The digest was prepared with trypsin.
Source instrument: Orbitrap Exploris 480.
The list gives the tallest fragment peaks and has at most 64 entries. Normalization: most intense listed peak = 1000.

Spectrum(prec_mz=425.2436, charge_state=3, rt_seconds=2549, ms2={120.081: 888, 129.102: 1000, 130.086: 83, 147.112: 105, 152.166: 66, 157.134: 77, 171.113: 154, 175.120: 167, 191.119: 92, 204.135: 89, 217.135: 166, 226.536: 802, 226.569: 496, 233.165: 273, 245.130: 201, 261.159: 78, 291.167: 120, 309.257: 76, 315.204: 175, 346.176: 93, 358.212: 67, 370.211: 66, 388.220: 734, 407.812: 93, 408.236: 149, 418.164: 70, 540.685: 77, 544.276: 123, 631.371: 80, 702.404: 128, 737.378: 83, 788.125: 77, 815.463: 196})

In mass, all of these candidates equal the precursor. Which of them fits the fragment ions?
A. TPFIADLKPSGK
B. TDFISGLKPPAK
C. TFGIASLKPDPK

Candidate A. Matched b and y ions by option: 8 for A, 2 for B and 1 for C.

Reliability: almost certain
Annotated peaks: 120.081 is F immonium, 129.102 is y1-H2O, 130.086 is y1-NH3, 147.112 is y1, 171.113 is a2, 204.135 is y2, 291.167 is y3, 315.204 is y6^2, 346.176 is b3, 358.212 is int(PFI), 370.211 is y4-H2O, 388.220 is y4, 408.236 is y8^2, 544.276 is int(PFIAD), 815.463 is y8